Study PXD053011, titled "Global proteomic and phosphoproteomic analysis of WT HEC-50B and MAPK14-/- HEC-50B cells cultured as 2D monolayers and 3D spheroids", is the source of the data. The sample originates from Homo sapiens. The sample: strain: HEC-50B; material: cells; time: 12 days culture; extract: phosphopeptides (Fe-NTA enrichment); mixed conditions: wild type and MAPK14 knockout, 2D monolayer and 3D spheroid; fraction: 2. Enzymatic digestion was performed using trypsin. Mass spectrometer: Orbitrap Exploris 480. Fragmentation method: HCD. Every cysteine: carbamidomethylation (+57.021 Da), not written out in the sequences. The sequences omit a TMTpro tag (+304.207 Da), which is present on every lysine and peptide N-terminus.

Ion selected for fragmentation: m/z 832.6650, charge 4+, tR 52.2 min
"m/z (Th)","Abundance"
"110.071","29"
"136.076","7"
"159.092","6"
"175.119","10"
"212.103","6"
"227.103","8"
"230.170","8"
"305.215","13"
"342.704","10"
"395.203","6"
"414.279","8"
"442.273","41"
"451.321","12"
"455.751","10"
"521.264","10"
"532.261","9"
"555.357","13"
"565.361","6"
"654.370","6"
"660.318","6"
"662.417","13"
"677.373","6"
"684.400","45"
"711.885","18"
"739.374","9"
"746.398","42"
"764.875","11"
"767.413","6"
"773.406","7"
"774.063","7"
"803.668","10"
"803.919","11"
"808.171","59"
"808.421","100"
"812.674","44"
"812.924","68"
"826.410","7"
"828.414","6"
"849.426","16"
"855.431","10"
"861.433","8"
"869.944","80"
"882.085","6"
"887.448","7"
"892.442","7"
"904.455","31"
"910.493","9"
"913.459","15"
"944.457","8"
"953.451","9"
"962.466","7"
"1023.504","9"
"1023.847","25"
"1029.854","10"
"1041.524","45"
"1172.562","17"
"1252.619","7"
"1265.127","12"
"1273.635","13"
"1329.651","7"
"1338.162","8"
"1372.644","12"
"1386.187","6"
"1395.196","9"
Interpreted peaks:
110.071	imm(H)
136.076	imm(Y)
175.119	y1
227.103	internal EP
305.215	cleaved tag
342.704	b3++
395.203	y3
414.279	a1
442.273	b1
455.751	b5++
521.264	y9++
532.261	y4
555.357	b2
654.370	b9++
660.318	y5
684.400	b3
711.885	b10++
746.398	b11-H3PO4++
764.875	y13++
773.406	y6
808.171	p-H3PO4++++
808.421	p-H3PO4++++ isotope
828.414	p-NH3++++
861.433	y15-NH3++
869.944	y15++
882.085	y23+++
887.448	y7
904.455	y16-H3PO4++
910.493	b5
953.451	y16++
1041.524	y9
1172.562	y10
1273.635	y23-H3PO4++
1338.162	y24-H3PO4++
1372.644	y12
Rank 1: HIEPELAGRDS[Phospho]PIRAEMPGNLQHYGR (99%)
Chemical formula: C134[13C]7H225N42[15N]2O45PS
Theoretical neutral mass: 3326.6304 Da
Precursor error: +0.1 ppm
Share of listed intensity explained: 66%
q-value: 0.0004
From protein: Vacuolar fusion protein CCZ1 homolog (CCZ1, P86791)
Order taken from the database: P4-E5, L6-R9, P12-I13, A15-E16, P18-G19, Y24-G25